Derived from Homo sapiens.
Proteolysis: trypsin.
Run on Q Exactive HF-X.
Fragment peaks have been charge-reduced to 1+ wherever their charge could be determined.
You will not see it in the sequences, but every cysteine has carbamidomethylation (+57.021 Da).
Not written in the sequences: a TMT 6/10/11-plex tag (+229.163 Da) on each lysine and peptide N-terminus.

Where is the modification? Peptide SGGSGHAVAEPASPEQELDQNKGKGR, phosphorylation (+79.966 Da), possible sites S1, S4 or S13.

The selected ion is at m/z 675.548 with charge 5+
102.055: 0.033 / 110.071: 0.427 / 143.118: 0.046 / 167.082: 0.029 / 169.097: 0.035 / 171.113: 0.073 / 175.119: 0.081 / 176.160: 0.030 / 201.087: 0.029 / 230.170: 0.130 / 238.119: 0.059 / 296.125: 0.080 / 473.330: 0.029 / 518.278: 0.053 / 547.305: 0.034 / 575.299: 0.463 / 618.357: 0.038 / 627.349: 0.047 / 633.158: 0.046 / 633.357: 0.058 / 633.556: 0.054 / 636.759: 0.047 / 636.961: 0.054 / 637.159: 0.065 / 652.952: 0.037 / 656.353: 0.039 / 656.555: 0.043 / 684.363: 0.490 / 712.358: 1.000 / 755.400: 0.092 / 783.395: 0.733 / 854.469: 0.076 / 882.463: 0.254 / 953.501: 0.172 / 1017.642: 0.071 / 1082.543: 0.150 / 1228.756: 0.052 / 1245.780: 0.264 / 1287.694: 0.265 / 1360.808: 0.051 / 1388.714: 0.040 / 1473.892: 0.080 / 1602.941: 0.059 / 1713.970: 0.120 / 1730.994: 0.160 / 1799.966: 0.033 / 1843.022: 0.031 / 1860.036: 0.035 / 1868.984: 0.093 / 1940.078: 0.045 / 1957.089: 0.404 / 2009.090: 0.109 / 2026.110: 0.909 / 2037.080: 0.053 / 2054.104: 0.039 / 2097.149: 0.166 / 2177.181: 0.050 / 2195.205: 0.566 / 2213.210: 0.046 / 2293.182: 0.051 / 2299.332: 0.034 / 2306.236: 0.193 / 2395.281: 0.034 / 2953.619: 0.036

S13, not S4, is consistent with b5+ at 575.299, b6+ at 712.358 and b7+ at 783.395. On the basis of b5+ at 575.299, b6+ at 712.358 and b7+ at 783.395, the site that fits is S13, not S1. So it is S13: SGGSGHAVAEPAS[Phospho]PEQELDQNKGKGR.

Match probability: 0.99
Fragment ions: imm(E) = 102.06, imm(H) = 110.07, int. AV-CO = 143.12, int. PA = 169.10, int. AV = 171.11, y1+ = 175.12, int. AE = 201.09, intact tag = 230.17, b4+ = 518.28, a5+ = 547.31, b5+ = 575.30, a6+ = 684.36, b6+ = 712.36, a7+ = 755.40, b7+ = 783.40, a8+ = 854.47, b8+ = 882.46, b9+ = 953.50, b10+ = 1082.54, y7-NH3+ = 1228.76, y7+ = 1245.78, y8+ = 1360.81, y9+ = 1473.89, y10+ = 1602.94, y11-NH3+ = 1713.97, y11+ = 1730.99, y12-NH3+ = 1843.02, y12+ = 1860.04, y13-NH3+ = 1940.08, y13+ = 1957.09, y14-H3PO4+ = 2026.11, y15-H3PO4+ = 2097.15